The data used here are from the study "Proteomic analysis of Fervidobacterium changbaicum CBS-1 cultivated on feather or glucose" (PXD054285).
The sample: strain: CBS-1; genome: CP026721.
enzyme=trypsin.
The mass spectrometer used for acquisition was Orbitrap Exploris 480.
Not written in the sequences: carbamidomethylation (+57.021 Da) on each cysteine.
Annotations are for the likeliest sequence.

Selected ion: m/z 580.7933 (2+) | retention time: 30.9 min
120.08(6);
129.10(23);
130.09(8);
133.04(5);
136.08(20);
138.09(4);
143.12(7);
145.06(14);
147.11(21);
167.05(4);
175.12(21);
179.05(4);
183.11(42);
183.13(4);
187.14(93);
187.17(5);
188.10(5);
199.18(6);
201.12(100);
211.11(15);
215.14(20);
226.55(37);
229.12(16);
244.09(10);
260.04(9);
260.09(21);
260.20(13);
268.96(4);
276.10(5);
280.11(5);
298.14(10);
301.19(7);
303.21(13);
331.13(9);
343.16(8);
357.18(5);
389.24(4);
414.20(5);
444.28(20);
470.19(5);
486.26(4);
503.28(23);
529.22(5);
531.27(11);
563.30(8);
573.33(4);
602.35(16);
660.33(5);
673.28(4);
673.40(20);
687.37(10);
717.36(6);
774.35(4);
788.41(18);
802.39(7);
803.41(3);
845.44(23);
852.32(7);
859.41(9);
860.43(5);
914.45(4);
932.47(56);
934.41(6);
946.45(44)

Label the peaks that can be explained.
y(1) 147.11; y(2) 260.20; y(3) 389.24; y(4) 503.28; y(5) 602.35; y(6) 673.40; y(7) 788.41; y(8) 845.44; y(9) 932.47; b(2) 229.12; y(1)-H2O 129.10; y(1)-NH3 130.09; y(4)-NH3 486.26; y(9)-H2O 914.45; b(2)-H2O 211.11; b(3)-H2O 298.14; b(5)-H2O 470.19; a(2) 201.12; int GDA 244.09; int SGD 260.09; int SGDA 331.13; int VNE 343.16; int NEI 357.18; int AVNE 414.20

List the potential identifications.
EVSGDAVNEIK
Probability correct: 0.99

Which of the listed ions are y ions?
y1, y2, y3, y4, y5, y6, y7, y8 and y9.

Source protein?
Protein-export membrane protein SecF (secF, A0ABX5QS89), residues 128 to 138.